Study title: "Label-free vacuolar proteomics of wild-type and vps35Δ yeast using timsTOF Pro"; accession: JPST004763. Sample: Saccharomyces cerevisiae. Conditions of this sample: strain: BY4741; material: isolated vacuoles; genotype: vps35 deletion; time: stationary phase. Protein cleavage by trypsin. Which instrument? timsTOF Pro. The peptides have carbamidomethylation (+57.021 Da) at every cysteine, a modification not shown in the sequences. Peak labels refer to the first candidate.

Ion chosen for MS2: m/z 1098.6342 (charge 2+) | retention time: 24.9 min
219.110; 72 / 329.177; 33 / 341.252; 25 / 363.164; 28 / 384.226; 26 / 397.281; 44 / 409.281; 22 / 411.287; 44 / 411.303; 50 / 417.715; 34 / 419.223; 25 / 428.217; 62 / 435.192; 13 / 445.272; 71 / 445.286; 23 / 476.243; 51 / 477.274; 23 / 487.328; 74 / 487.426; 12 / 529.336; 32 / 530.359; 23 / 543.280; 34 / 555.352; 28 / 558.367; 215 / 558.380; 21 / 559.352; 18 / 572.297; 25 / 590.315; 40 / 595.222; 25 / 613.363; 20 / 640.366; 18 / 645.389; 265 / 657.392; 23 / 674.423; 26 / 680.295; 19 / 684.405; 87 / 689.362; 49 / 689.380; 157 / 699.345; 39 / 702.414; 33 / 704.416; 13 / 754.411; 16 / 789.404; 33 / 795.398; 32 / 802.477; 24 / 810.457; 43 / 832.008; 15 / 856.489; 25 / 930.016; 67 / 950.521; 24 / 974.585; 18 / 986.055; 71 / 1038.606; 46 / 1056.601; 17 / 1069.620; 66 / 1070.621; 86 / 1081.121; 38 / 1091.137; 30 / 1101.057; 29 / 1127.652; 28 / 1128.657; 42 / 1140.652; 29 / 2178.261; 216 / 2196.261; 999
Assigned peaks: y5 = 590.315 | y6 +V = 689.380 | y7 +I = 802.477 | y10 +PGL = 1069.620 | y11 +A = 1140.652 | b4 = 487.328 | b5 +A = 558.367 | b6 +S = 645.389 | b7 +G = 702.414 | b9 +PG = 856.489 | b11 +TV = 1056.601 | b12 +A = 1127.652 | y5-H2O = 572.297 | b7-H2O = 684.405 | b11-H2O = 1038.606 | a7 = 674.423 | precursor = 2196.261 | int GTVA = 329.177 | int FASG = 363.164 | y10 M+1 = 1070.621
Best hit: IILFASGPGTVAPGLIVNSELK
Match probability: 90%
Mods: none; Elemental formula: C102H170N24O29; Precursor mass error: -1.2 ppm; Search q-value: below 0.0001; Species: Saccharomyces cerevisiae; Neutral mass: 2195.254 Da